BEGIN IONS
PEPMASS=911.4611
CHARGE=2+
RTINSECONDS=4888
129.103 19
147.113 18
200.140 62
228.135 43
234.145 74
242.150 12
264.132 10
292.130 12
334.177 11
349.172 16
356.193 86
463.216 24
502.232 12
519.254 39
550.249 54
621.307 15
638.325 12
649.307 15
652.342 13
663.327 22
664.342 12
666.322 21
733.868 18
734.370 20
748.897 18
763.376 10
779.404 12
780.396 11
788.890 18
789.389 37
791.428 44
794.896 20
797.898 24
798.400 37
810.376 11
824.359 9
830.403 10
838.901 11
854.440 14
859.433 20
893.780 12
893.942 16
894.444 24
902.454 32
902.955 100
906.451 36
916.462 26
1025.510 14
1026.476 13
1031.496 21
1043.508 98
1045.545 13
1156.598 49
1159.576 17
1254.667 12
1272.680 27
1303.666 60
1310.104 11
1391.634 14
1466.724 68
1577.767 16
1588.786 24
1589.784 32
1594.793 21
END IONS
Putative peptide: NLQYFIHDKISNDSK - 99%
Modified residues: none
Calculated mass: 1820.9057 Da
Precursor error: +1.1 ppm
From protein: 5'-3' exoribonuclease 1 (XRN1, P22147)
Protein's organism: Saccharomyces cerevisiae
Order not shown by the fragments: none
Annotated peaks: y1-H2O = 129.103, y1 = 147.113, a2 = 200.140, b2 = 228.135, y2 = 234.145, int LQ = 242.150, int QY = 292.130, y3 = 349.172, b3 = 356.193, y4 = 463.216, b4-NH3 = 502.232, b4 = 519.254, y5 = 550.249, b5-NH3 = 649.307, y11^2 = 652.342, y6 = 663.327, b5 = 666.322, y12^2 = 733.868, y12^2+i = 734.370, b6 = 779.404, y13-H2O^2 = 788.890, y13-NH3^2 = 789.389, y7 = 791.428, b13^2 = 794.896, y13^2 = 797.898, y13^2+i = 798.400, y14^2 = 854.440, prec-H2O^2 = 902.454, prec-NH3^2 = 902.955, y8 = 906.451, b7 = 916.462, y9-H2O = 1025.510, y9-NH3 = 1026.476, b8 = 1031.496, y9 = 1043.508, y10 = 1156.598, b9 = 1159.576, b10-H2O = 1254.667, b10 = 1272.680, y11 = 1303.666, y12 = 1466.724, y13-NH3 = 1577.767, b13 = 1588.786, b13+i = 1589.784, y13 = 1594.793

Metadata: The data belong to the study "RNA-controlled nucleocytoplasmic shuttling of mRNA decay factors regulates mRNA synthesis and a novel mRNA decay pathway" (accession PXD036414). The sample was sourced from Saccharomyces cerevisiae. Experimental condition: treatment: anti-FLAG pull-down (bait Xrn1-FLAG); extract: SDS-PAGE in-gel tryptic digest. For digestion, trypsin was used. Spectra were acquired by HCD fragmentation; the instrument was Q Exactive.